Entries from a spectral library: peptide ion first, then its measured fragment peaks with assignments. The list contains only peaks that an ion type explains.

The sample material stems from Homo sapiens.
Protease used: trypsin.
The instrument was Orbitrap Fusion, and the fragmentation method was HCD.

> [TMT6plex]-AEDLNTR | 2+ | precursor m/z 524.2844
158.09 19 y1-NH3+
175.12 61 y1+
216.10 3 NT internal
230.17 76 whole tag
259.14 15 y2-NH3+
273.21 12 a1+
276.16 6 y2+
301.21 14 b1+
373.18 11 y3-NH3+
402.25 4 a2+
430.25 16 b2+
486.26 4 y4-NH3+
503.29 77 y4+
545.28 100 b3+
618.32 13 y5+
658.36 28 b4+
747.35 10 y6+
772.40 26 b5+
Chance of being right: 99%

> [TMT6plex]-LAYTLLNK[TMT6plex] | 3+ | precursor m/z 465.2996
136.08 25 imm Y
230.17 55 whole tag
315.26 11 a1+
343.25 23 b1+
376.27 45 y1+
414.29 48 b2+
473.29 18 y2-NH3+
490.32 100 y2+
549.36 10 a3+
577.35 64 b3+
586.38 4 y3-NH3+
603.40 40 y3+
650.41 12 a4+
660.39 47 b4-H2O+
678.40 80 b4+
716.48 3 y4+
763.49 10 a5+
773.48 8 b5-H2O+
791.48 17 b5+
Chance of being right: 99%